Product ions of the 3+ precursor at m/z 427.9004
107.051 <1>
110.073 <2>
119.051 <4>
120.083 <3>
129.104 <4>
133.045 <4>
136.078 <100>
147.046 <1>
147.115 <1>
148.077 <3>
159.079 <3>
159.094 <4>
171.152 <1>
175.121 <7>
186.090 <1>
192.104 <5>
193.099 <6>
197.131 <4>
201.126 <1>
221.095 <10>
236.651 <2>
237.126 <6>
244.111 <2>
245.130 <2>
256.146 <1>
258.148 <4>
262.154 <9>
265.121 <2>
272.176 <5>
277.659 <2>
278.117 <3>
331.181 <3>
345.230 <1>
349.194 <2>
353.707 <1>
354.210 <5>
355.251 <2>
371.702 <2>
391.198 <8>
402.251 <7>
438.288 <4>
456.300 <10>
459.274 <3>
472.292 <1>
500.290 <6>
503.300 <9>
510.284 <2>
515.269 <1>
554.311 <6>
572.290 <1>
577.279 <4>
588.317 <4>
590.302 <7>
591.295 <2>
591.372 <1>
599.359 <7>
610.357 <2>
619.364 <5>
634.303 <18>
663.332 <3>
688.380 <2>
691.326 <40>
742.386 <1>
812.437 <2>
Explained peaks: 120.083 -> b2-NH3(2+), 133.045 -> C(cam) immonium, 136.078 -> Y immonium, 175.121 -> y1, 345.230 -> y3, 355.251 -> b3, 402.251 -> y4, 438.288 -> b4-H2O, 456.300 -> b4, 503.300 -> y5, 591.372 -> a5, 619.364 -> b5, 663.332 -> y6
Peptide candidates: {"RVVTYC(cam)TGGIR": "almost certain"}
Mods: carbamidomethylation on C6
Chemical formula: C54H92N18O16S
Precursor mass error: +10.5 ppm
Share of listed intensity explained: 41%
Bonds covered: 7 of 10
Residues the ladder does not order: R1-V3, G9-I10
Likely co-fragmented peptide: YGGWESR, 2+, precursor 427.70. Ions: 221.095 -> b2, 262.154 -> y2, 278.117 -> b3, 391.198 -> y3, 577.279 -> y4, 634.303 -> y5, 691.326 -> y6

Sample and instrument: Sample conditions: material: bacterial cells; medium: meat simulation medium; time: exponential growth phase. The proteins were cleaved with trypsin. The instrument was Q Exactive HF-X, and the fragmentation method was HCD.